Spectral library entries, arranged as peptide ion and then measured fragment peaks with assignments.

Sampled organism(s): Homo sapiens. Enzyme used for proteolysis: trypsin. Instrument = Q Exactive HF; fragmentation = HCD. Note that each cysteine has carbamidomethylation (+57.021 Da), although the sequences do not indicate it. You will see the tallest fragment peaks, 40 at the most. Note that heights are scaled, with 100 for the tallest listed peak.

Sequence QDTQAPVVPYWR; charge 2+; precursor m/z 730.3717
    peak 101.071 / 9 a1+
    peak 110.072 / 16
    peak 120.081 / 42
    peak 129.102 / 18
    peak 136.076 / 7 immonium Y
    peak 147.113 / 9
    peak 175.119 / 13 y1+
    peak 177.102 / 6
    peak 197.129 / 6 PV internal
    peak 205.097 / 18
    peak 212.103 / 6 TQ-H2O internal
    peak 215.139 / 8
    peak 230.114 / 10 TQ internal
    peak 243.135 / 7
    peak 244.093 / 8 b2+
    peak 276.134 / 6
    peak 327.130 / 10 b3-H2O+
    peak 345.141 / 9 b3+
    peak 438.162 / 7
    peak 455.187 / 6 b4-H2O+
    peak 456.173 / 9 b4-NH3+
    peak 526.227 / 7 b5-H2O+
    peak 527.211 / 11 b5-NH3+
    peak 604.287 / 7 y4-NH3+
    peak 621.315 / 40 y4+
    peak 689.356 / 5
    peak 720.384 / 8 y5+
    peak 721.368 / 12 parent-H2O++
    peak 875.432 / 9
    peak 881.380 / 10
    peak 916.504 / 100 y7+
    peak 925.928 / 7
    peak 987.542 / 26 y8+
    peak 1009.478 / 13
    peak 1010.494 / 5
    peak 1011.508 / 6
    peak 1115.600 / 8 y9+
    peak 1216.646 / 9 y10+
    peak 1217.611 / 6
    peak 1355.670 / 5
Match probability: 0.99

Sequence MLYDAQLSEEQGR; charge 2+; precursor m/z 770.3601
    peak 110.072 / 26
    peak 120.081 / 28
    peak 129.102 / 58
    peak 130.086 / 18
    peak 136.076 / 43 immonium Y
    peak 147.113 / 41
    peak 175.119 / 31 y1+
    peak 200.139 / 100
    peak 217.137 / 60 a2+
    peak 228.134 / 20
    peak 233.128 / 58
    peak 242.150 / 28
    peak 245.132 / 30 b2+
    peak 258.144 / 23
    peak 261.124 / 33
    peak 297.155 / 20
    peak 338.183 / 21
    peak 390.208 / 19
    peak 619.279 / 28
    peak 647.798 / 25
    peak 656.804 / 33
    peak 705.316 / 53 y6+
    peak 732.367 / 18
    peak 761.853 / 26 parent-NH3++
    peak 762.351 / 29 parent-NH3++ M+1
    peak 818.399 / 45 y7+
    peak 912.428 / 18
    peak 946.458 / 30 y8+
    peak 950.428 / 17
    peak 951.438 / 32
    peak 1017.494 / 34 y9+
    peak 1020.478 / 29
    peak 1051.484 / 40 b9+
    peak 1052.481 / 70
    peak 1084.479 / 32
    peak 1091.519 / 17
    peak 1132.523 / 40 y10+
    peak 1215.542 / 31
    peak 1295.586 / 34 y11+
    peak 1312.601 / 85
Match probability: 0.99

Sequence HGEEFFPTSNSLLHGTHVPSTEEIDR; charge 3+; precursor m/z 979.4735
    peak 302.150 / 11
    peak 324.131 / 10 b3+
    peak 453.175 / 12 b4+
    peak 600.240 / 17 b5+
    peak 632.311 / 10
    peak 715.338 / 14
    peak 719.312 / 7 a6+
    peak 739.355 / 12 y13++
    peak 747.309 / 33 b6+
    peak 878.418 / 7
    peak 946.448 / 100 y8+
    peak 946.931 / 11
    peak 958.515 / 8
    peak 970.969 / 8
    peak 973.465 / 24 parent-H2O+++
    peak 981.971 / 9
    peak 988.471 / 7
    peak 995.973 / 14 b18++
    peak 996.479 / 19 b18++ M+1
    peak 1045.510 / 13 y9+
    peak 1086.520 / 9
    peak 1089.532 / 10
    peak 1095.547 / 42 y20++
    peak 1169.087 / 17 y21++
    peak 1170.061 / 11
    peak 1182.577 / 18 y10+
    peak 1216.683 / 7
    peak 1242.620 / 12 y22++
    peak 1283.629 / 9 y11+
    peak 1307.135 / 7 y23++
    peak 1307.640 / 13 y23++ M+1
    peak 1340.644 / 26 y12+
    peak 1346.620 / 7
    peak 1371.653 / 9 y24++
    peak 1400.184 / 12
    peak 1429.671 / 45
    peak 1459.687 / 17 b13+
    peak 1477.703 / 15 y13+
    peak 1544.703 / 15
    peak 1657.792 / 10
Match probability: 0.99

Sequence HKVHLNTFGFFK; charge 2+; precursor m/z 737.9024
    peak 110.072 / 70 immonium H
    peak 120.081 / 43 immonium F
    peak 129.102 / 100 y1-H2O+
    peak 130.087 / 26 y1-NH3+
    peak 136.076 / 39
    peak 147.113 / 60 y1+
    peak 159.092 / 14
    peak 175.119 / 25
    peak 185.092 / 31
    peak 199.181 / 11
    peak 213.087 / 36
    peak 215.139 / 14
    peak 234.145 / 31
    peak 260.197 / 20
    peak 266.162 / 18 b2+
    peak 294.182 / 17 y2+
    peak 300.119 / 31
    peak 312.119 / 23
    peak 353.148 / 13
    peak 371.156 / 15
    peak 413.167 / 21
    peak 473.240 / 17
    peak 674.396 / 41
    peak 720.382 / 14
    peak 728.400 / 18
    peak 728.898 / 21 parent-H2O++
    peak 830.435 / 14
    peak 857.424 / 30
    peak 859.400 / 14
    peak 860.426 / 12 y7+
    peak 889.423 / 44
    peak 921.424 / 20
    peak 947.420 / 12
    peak 968.464 / 11
    peak 973.499 / 13
    peak 1013.370 / 14
    peak 1110.580 / 23 y9+
    peak 1126.461 / 29
    peak 1209.644 / 29 y10+
    peak 1240.658 / 29
Match probability: 0.99

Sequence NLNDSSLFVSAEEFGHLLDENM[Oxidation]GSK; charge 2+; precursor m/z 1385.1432
    peak 200.139 / 17 a2+
    peak 228.134 / 22 b2+
    peak 552.244 / 17 y5+
    peak 617.288 / 18 y6-CH4SO+
    peak 681.287 / 36 y6+
    peak 709.316 / 23
    peak 726.344 / 18 b7-H2O+
    peak 727.332 / 18 b7-NH3+
    peak 732.317 / 18 y7-CH4SO+
    peak 796.313 / 31 y7+
    peak 845.401 / 19 y8-CH4SO+
    peak 874.393 / 23 b16++
    peak 891.419 / 22 b8+
    peak 909.397 / 31 y8+
    peak 1022.482 / 29 y9+
    peak 1152.564 / 25 y11-CH4SO+
    peak 1159.538 / 18 y10+
    peak 1216.563 / 34 y11+
    peak 1299.633 / 21 y12-CH4SO+
    peak 1344.635 / 21
    peak 1353.142 / 40 parent-CH4SO++
    peak 1363.635 / 26 y12+
    peak 1376.641 / 32 parent-NH3++
    peak 1428.689 / 17
    peak 1492.677 / 23 y13+
    peak 1621.724 / 24 y14+
    peak 1628.766 / 21 y15-CH4SO+
    peak 1692.763 / 27 y15+
    peak 1715.794 / 66 y16-CH4SO+
    peak 1779.796 / 100 y16+
    peak 1781.764 / 21
    peak 1814.871 / 33
    peak 1815.850 / 28
    peak 1860.895 / 19 b17+
    peak 1861.865 / 22
    peak 1878.870 / 46 y17+
    peak 1879.846 / 38
    peak 1961.934 / 31 y18-CH4SO+
    peak 2025.936 / 43 y18+
    peak 2088.993 / 18 b19+
Match probability: 0.99

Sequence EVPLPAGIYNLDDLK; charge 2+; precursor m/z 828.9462
    peak 116.071 / 6
    peak 120.081 / 8
    peak 129.102 / 6 y1-H2O+
    peak 136.076 / 6 immonium Y
    peak 141.102 / 8 PA-CO internal
    peak 147.113 / 5 y1+
    peak 169.097 / 9 PA internal
    peak 183.113 / 6
    peak 183.149 / 48 PL-CO internal
    peak 201.123 / 21 a2+
    peak 211.144 / 24 PL internal
    peak 226.118 / 8 PAG internal
    peak 229.119 / 16 b2+
    peak 244.165 / 4
    peak 260.197 / 11 y2+
    peak 308.161 / 12 b3-H2O+
    peak 311.208 / 10
    peak 326.172 / 14 b3+
    peak 339.204 / 10 LPAG internal
    peak 375.224 / 3 y3+
    peak 490.250 / 4 y4+
    peak 502.263 / 3 PAGIY internal
    peak 603.335 / 4 y5+
    peak 609.822 / 57 y11++
    peak 666.365 / 4 y12++
    peak 717.380 / 10 y6+
    peak 729.390 / 4
    peak 844.412 / 6
    peak 880.440 / 28 y7+
    peak 959.446 / 16
    peak 993.524 / 5 y8+
    peak 1045.560 / 3
    peak 1050.546 / 33 y9+
    peak 1072.540 / 4
    peak 1121.585 / 20 y10+
    peak 1200.625 / 4 y11-H2O+
    peak 1201.611 / 4 y11-NH3+
    peak 1218.636 / 100 y11+
    peak 1331.719 / 4 y12+
    peak 1428.779 / 13 y13+
Match probability: 0.99